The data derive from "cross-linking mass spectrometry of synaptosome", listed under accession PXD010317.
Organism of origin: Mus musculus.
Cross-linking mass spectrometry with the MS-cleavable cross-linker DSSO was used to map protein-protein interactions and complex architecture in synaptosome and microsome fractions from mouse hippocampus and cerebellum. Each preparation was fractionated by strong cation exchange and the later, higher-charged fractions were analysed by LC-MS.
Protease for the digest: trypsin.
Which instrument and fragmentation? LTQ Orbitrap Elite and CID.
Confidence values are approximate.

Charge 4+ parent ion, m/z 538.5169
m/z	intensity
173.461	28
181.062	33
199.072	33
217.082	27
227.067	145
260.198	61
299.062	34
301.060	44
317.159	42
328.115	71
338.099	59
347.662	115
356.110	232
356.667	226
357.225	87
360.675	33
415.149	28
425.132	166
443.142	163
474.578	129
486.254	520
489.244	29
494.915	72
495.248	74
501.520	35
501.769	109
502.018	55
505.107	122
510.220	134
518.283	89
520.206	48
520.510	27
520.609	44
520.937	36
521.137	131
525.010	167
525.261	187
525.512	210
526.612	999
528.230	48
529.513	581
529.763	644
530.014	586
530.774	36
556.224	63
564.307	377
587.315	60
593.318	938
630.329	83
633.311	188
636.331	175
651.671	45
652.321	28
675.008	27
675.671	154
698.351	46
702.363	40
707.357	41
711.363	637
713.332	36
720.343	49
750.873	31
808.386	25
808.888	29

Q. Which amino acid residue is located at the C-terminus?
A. Lysine (K)

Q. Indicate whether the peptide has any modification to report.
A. No, nothing to report.

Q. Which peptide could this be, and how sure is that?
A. EDESIRPFKVETSDEEIK
Estimated probability: 99%
Also possible: -

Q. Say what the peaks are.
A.
m/z 217.082: a2
m/z 227.067: b2-H2O
m/z 260.198: y2
m/z 317.159: y5++
m/z 356.110: b3-H2O
m/z 356.667: b6-H2O++
m/z 357.225: int(SIR)
m/z 360.675: y6++
m/z 443.142: b4-H2O
m/z 474.578: y12+++
m/z 518.283: y4
m/z 526.612: y13+++
m/z 556.224: b5-H2O
m/z 564.307: y14+++
m/z 593.318: y15+++
m/z 633.311: y5
m/z 636.331: y16+++
m/z 702.363: y12-H2O++
m/z 707.357: b12-H2O++
m/z 711.363: y12++
m/z 720.343: y6
m/z 750.873: b13-H2O++
m/z 808.386: b14-H2O++
m/z 808.888: b14-H2O++ isotope

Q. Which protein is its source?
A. Epoxide hydrolase 1 (Ephx1, Q9D379), residues 44 to 61.

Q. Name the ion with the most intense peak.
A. m/z: 526.612 | Ion: y13+++ | Description: the last 13 residues (RPFKVETSDEEIK), charge 3+